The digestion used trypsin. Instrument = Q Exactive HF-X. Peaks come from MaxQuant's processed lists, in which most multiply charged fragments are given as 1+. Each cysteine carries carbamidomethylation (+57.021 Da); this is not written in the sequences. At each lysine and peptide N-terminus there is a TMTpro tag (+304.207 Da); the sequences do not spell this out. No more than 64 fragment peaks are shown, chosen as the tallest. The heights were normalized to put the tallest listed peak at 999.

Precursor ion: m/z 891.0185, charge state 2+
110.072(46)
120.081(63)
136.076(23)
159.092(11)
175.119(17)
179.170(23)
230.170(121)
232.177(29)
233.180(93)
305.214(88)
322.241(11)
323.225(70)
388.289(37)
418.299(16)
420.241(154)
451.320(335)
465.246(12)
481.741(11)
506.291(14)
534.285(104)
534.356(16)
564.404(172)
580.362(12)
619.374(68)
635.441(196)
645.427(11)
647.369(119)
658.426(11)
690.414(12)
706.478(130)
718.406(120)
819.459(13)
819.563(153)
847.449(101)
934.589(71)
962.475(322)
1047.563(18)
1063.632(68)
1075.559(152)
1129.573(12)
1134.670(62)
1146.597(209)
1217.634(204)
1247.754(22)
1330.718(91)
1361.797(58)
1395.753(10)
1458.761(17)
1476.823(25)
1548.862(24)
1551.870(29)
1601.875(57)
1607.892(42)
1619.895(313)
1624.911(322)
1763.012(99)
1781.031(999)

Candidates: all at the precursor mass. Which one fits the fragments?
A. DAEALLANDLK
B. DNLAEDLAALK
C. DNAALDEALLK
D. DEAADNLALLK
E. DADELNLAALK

DNLAEDLAALK, labeled B. A count of matched b and y ions gives 6 for A, 20 for B, 8 for C, 6 for D and 12 for E.

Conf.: 99%
Ion assignments:
* 451.320 = y1
* 564.404 = y2
* 635.441 = y3
* 706.478 = y4
* 819.563 = y5
* 934.589 = y6
* 1063.632 = y7
* 1134.670 = y8
* 1247.754 = y9
* 1361.797 = y10
* 420.241 = b1
* 534.285 = b2
* 647.369 = b3
* 718.406 = b4
* 847.449 = b5
* 962.475 = b6
* 1075.559 = b7
* 1146.597 = b8
* 1217.634 = b9
* 1330.718 = b10
* 1129.573 = b8-NH3
* 506.291 = a2
* 619.374 = a3
* 690.414 = a4
* 819.459 = a5
* 1047.563 = a7
* 1781.031 = p
* 305.214 = cleaved tag